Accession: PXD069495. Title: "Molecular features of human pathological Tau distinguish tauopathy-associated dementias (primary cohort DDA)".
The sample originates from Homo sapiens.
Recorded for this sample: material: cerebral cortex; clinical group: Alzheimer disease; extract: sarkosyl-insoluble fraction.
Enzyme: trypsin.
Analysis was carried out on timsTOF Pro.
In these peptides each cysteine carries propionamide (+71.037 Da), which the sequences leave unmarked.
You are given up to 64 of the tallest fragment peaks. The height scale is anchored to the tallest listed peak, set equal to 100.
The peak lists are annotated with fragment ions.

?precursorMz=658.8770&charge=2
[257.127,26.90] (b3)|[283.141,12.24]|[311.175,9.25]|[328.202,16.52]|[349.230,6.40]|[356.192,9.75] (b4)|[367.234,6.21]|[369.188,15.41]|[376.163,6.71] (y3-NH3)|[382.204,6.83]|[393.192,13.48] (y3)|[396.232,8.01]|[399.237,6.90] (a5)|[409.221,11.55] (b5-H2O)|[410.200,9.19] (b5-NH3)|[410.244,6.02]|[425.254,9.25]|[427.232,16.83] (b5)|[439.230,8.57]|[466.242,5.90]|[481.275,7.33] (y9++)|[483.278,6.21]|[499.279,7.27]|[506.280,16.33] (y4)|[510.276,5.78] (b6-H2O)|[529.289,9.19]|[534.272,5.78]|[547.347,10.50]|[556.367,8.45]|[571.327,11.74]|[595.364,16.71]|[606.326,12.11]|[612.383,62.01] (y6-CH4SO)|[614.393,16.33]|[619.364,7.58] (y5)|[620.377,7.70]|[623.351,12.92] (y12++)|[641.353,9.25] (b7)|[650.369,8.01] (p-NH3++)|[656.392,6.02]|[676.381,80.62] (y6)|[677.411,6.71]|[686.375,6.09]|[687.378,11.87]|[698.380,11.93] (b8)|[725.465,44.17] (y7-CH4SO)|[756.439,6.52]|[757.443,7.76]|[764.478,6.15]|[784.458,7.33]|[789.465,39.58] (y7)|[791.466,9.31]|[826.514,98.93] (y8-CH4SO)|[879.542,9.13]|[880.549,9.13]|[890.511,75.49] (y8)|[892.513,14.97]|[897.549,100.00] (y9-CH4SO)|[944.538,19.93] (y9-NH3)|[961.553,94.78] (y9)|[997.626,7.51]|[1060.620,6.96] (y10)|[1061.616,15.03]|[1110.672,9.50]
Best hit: AANVATLGLLM(ox)AR
Reliability: almost certain
Modifications: oxidation on M11
Calculated monoisotopic mass: 1315.7282 Da
Share of listed intensity explained: 69%
Bonds covered: 9 of 12
Organism: Homo sapiens
Cleavage: one end was not made by the enzyme